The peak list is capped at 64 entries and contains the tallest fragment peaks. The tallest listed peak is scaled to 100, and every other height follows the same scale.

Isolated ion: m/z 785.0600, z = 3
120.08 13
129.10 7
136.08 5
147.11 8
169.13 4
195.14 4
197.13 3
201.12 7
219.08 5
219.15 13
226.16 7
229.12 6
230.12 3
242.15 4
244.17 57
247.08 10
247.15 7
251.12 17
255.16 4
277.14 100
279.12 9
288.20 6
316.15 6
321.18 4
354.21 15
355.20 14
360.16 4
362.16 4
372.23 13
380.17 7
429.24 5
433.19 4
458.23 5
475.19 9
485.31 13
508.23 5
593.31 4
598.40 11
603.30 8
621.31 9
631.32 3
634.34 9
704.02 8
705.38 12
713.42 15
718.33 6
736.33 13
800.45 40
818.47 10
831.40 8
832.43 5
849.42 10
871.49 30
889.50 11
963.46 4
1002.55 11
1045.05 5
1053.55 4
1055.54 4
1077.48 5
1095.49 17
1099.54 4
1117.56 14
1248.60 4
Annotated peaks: {"immonium F": 120.08, "y1-H2O": 129.10, "y1": 147.11, "y2-H2O": 226.16, "int(TAG)": 230.12, "int(AGI)": 242.15, "y2": 244.17, "int(SDI)": 316.15, "y3-H2O": 354.21, "y3-NH3": 355.20, "int(DLM)": 360.16, "int(MFT-H2O)": 362.16, "y3": 372.23, "int(MFT)": 380.17, "int(SDIL)": 429.24, "int(DLMD)": 475.19, "y4": 485.31, "y5": 598.40, "y6": 713.42, "y7": 800.45, "y8": 871.49, "y10": 1117.56, "y11": 1248.60}
Candidate: AGKMFTAGIDLMDMASDILQPK
How sure: very high, 99%
Modifications: none | Monoisotopic mass: 2352.1528 Da | Mass error: +2.3 ppm | Matched intensity: 44% | Bond coverage: 10 of 21 | Source protein: Delta(3,5)-Delta(2,4)-dienoyl-CoA isomerase, mitochondrial (ECH1, Q13011) | Residues the ladder does not order: A1-L11, D13-M14

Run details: The sample was obtained from Homo sapiens. The data were collected using HCD fragmentation.